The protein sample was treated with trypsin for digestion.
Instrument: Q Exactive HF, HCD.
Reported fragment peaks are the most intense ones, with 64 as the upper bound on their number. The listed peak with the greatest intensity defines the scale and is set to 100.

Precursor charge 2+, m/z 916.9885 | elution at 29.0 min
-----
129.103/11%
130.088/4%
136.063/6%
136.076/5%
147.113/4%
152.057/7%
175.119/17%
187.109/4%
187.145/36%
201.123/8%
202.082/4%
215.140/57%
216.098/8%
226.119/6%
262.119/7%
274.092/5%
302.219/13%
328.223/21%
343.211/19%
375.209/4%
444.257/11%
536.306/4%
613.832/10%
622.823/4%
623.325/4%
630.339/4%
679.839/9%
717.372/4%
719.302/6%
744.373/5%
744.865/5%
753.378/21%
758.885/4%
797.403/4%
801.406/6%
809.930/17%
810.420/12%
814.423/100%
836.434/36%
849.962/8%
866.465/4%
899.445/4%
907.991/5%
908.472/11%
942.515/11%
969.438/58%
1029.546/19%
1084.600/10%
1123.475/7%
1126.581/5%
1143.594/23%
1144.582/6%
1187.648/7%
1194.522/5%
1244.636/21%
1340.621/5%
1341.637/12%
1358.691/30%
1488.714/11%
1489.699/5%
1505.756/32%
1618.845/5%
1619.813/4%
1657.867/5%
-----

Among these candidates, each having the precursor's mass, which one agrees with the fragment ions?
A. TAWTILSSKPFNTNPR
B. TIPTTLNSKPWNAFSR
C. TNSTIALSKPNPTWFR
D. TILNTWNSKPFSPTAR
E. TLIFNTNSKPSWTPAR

E fits best. Number of matched b and y ions: 2 for A, 5 for B, 3 for C, 9 for D and 20 for E.

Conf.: near certain
Ions assigned: 175.119 y1, 187.145 a2, 202.082 internal NS, 215.140 b2, 216.098 internal NT, 262.119 internal FN, 328.223 b3, 343.211 y3, 444.257 y4, 622.823 y11 2+, 623.325 y11 2+ 13C, 630.339 y5, 679.839 y12 2+, 717.372 y6, 744.373 y13-H2O 2+, 744.865 y13-NH3 2+, 753.378 y13 2+, 797.403 y7-NH3, 801.406 y14-NH3 2+, 809.930 y14 2+, 814.423 y7, 866.465 y15 2+, 907.991 parent-H2O 2+, 908.472 parent-NH3 2+, 942.515 y8, 1029.546 y9, 1126.581 y10-NH3, 1143.594 y10, 1244.636 y11, 1341.637 y12-NH3, 1358.691 y12, 1488.714 y13-NH3, 1505.756 y13, 1618.845 y14